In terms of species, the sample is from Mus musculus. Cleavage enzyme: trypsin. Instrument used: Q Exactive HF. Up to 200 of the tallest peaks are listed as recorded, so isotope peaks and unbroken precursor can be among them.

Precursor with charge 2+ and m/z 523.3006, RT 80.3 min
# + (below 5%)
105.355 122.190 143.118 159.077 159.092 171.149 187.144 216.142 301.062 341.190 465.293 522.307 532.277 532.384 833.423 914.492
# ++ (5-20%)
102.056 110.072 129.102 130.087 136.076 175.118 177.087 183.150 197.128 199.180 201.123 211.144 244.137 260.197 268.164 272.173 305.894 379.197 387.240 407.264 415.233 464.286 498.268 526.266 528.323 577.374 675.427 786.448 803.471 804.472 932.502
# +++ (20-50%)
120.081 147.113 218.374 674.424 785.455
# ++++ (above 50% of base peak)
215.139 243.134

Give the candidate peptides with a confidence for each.
  LEEPLGFIK (almost certain)

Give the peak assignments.
147.113 (y1) | 260.197 (y2) | 407.264 (y3) | 464.286 (y4) | 577.374 (y5) | 674.424 (y6) | 803.471 (y7) | 932.502 (y8) | 243.134 (b2) | 129.102 (y1-18) | 130.087 (y1-17) | 785.455 (y7-18) | 786.448 (y7-17) | 914.492 (y8-18) | 215.139 (a2) | 183.150 (internal PL-28) | 211.144 (internal PL) | 268.164 (internal PLG) | 415.233 (internal PLGF) | 102.056 (immonium E) | 120.081 (immonium F) | 216.142 (a2+i) | 244.137 (b2+i) | 465.293 (y4+i) | 675.427 (y6+i) | 804.472 (y7+i)

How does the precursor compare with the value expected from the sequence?
The deviation from the calculated m/z of 523.3001 is +1.1 ppm.

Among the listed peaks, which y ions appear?
y1, y2, y3, y4, y5, y6, y7 and y8.

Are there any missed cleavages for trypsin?
Missed sites: 0.

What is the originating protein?
Synaptophysin-like protein 2 (Sypl2, O89104), residues 31 to 39.